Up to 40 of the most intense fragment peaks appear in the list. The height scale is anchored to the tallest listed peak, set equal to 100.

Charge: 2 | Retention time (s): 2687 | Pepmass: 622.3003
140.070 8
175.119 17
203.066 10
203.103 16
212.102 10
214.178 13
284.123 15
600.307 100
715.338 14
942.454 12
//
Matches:
  DSVNLDPAQER (confidence 0.99)
Modified residues: none; Chemical formula: C50H82N16O21; Mass error: +1.6 ppm; Matched intensity: 73%; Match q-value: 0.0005; Precursor neutral mass: 1242.586 Da
Fragment annotation: 175.119 = y1 | 203.066 = b2 | 284.123 = b3-H2O | 600.307 = y5 | 715.338 = y6

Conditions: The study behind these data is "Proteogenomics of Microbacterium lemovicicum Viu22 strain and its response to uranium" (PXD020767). The sample was taken from Microbacterium sp. LEw-1055. Protease for the digest: trypsin. Acquisition instrument: Q Exactive HF.